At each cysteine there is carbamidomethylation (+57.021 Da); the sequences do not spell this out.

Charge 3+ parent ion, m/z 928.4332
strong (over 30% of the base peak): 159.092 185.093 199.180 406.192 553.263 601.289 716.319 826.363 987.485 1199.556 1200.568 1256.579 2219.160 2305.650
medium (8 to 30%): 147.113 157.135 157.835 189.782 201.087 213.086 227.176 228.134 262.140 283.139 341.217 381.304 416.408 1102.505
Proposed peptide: LIAGDDGDSIAEPSWGPDGTLYFGSDK, 0.90
Modified residues: none
Elemental formula: C123H179N29O45
Matched intensity: 68%
Bond coverage: 10 of 26
Source protein: Dipeptidyl aminopeptidase BIII (MMYC01_206830, A0A175VXG7)
Protein positions: 228-254
Observed mass: 2782.278 Da
Assignments: {"W immonium": 159.09, "y5": 553.26, "y6": 716.32, "y12": 1256.58, "y4": 406.19, "a2": 199.18, "y11": 1199.56, "y9": 987.49, "b9-H2O": 826.36, "int PS": 185.09, "y10": 1102.51, "b2": 227.18, "int AE": 201.09, "int PD": 213.09, "y2": 262.14, "y1": 147.11}

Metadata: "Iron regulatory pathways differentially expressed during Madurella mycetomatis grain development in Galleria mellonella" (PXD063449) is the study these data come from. The origin of the sample is Madurella mycetomatis. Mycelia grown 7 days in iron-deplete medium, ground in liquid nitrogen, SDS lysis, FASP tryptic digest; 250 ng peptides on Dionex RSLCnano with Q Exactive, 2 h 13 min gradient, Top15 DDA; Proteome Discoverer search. Sample details: strain: MM55; material: mycelia; treatment: iron limitation; time: 7 days; medium: iron-deplete yeast nitrogen base with glucose and glutamine, pH 6.5; extract: SDS lysate, FASP tryptic digest. Digestion enzyme: trypsin. These are HCD spectra acquired on Q Exactive.